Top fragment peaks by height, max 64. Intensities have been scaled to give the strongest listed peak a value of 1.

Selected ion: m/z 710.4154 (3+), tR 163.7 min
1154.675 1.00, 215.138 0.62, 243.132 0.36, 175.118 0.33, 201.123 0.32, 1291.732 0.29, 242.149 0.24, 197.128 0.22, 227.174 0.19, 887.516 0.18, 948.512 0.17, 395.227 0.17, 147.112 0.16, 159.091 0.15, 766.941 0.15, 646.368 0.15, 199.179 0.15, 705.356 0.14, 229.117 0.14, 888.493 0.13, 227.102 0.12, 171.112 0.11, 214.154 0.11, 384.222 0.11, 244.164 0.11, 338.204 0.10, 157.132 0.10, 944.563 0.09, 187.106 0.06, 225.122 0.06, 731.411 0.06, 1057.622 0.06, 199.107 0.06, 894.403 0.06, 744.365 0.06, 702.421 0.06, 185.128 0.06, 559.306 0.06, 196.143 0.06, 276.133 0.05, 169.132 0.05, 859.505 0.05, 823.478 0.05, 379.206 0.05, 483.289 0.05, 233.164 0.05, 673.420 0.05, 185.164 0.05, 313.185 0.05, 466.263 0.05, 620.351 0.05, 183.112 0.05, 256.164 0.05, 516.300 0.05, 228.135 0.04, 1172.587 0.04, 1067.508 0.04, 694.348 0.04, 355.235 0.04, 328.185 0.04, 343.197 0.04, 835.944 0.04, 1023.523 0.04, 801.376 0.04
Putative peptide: ELLGAIAAVHPEIISVLLDR - 0.99
Chemical formula: C97H165N25O28
Precursor error: -0.6 ppm
Share of listed intensity explained: 69%
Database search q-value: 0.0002
Protein: Ectopic P granules protein 5 homolog (Epg5, Q80TA9)
Assigned peaks: AI-CO internal at 157.132; LG internal at 171.112; y1 at 175.118; IS-H2O internal at 183.112; AI internal at 185.128; SV internal at 187.106; PE-CO internal at 199.107; LL-CO internal at 199.179; IS internal at 201.123; a2 at 215.138; b2-H2O at 225.122; PE internal at 227.102; LL internal at 227.174; LD internal at 229.117; LGA internal at 242.149; b2 at 243.132; AIA internal at 256.164; GAIA internal at 313.185; b3-H2O at 338.204; y6-NH3 2+ at 343.197; LLGA internal at 355.235; AAVH internal at 379.206; b4-H2O at 395.227; b5-H2O at 466.263; y11 2+ at 646.368; y6 at 702.421; y13 2+ at 731.411; y14 2+ at 766.941; y15 2+ at 823.478; y17 2+ at 887.516; y9 at 1057.622; y10 at 1154.675; y11 at 1291.732

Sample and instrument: In terms of species, the sample is from Mus musculus. The sample: treatment: proximity labeling with Lamp1 bait. Proteins were subjected to digestion with trypsin. The instrument was Q Exactive, and the fragmentation method was HCD.